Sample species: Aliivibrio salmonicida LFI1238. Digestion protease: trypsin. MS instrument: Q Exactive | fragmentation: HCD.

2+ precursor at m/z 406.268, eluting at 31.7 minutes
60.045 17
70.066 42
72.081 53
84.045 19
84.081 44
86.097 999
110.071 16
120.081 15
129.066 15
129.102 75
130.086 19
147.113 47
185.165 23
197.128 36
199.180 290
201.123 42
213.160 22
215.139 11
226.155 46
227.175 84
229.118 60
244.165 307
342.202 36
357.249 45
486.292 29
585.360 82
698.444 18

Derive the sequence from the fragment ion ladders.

The precursor m/z of 406.268 at charge 2+ translates to a neutral mass of 810.521 Da.

Stepping through the y ions from the C-terminus, beginning from water plus a proton (19.018):
y1 147.113: +128.095 = K
y2 244.165: +97.052 = P
y3 357.249: +113.084 = L/I
y4 486.292: +129.043 = E
y5 585.360: +99.068 = V
y6 698.444: +113.084 = L/I
Beyond the last y ion, up to the whole peptide (MH+): 113.08 = L/I

The peptide in the match is LLVELPK, at 810.521 Da by calculation. The mass differences alone cannot distinguish L from I.

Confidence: near certain, 99%
Explained peaks:
y1 147.113
y2 244.165
y3 357.249
y4 486.292
y5 585.360
y6 698.444
b2 227.175
y1-H2O 129.102
y1-NH3 130.086
y2-H2O 226.155
a2 199.180
int(LV-CO) 185.165
int(VE-CO) 201.123
int(LV) 213.160
int(VE) 229.118
int(LVE) 342.202
immonium P 70.066
immonium V 72.081
immonium E-H2O 84.045
immonium K-NH3 84.081
immonium L/I 86.097